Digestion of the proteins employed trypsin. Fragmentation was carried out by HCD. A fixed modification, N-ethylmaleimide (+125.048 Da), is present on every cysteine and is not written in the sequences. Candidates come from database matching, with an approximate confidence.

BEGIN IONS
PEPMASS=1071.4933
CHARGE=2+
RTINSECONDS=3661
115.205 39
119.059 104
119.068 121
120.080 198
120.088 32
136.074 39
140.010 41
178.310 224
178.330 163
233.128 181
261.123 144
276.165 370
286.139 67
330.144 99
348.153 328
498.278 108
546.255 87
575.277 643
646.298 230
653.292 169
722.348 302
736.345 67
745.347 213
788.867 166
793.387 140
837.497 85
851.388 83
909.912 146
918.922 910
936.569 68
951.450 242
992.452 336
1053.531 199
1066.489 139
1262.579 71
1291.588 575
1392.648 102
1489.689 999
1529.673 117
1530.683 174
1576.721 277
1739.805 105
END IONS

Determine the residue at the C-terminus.
Arginine (R).

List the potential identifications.
1. SAFPYSPTPQDSAAFPSDTR, 99%

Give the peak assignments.
120.080 -> F immonium; 136.074 -> Y immonium; 233.128 -> int PY-CO; 261.123 -> int PY; 276.165 -> y2; 286.139 -> int SPT; 330.144 -> int PYS-H2O; 348.153 -> int PYS; 546.255 -> int PYSPT; 575.277 -> y5; 646.298 -> y12²⁺; 653.292 -> b6; 722.348 -> y6; 736.345 -> y14-H2O²⁺; 745.347 -> y14²⁺; 788.867 -> y15²⁺; 793.387 -> y7; 851.388 -> b8; 909.912 -> y17-H2O²⁺; 918.922 -> y17²⁺; 951.450 -> y9; 992.452 -> y18²⁺; 1066.489 -> y10; 1291.588 -> y12; 1392.648 -> y13; 1489.689 -> y14; 1576.721 -> y15; 1739.805 -> y16

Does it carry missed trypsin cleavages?
No missed sites.

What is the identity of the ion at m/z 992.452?
The signal at m/z 992.452 is annotated y18²⁺: the last 18 residues (FPYSPTPQDSAAFPSDTR), charge 2+.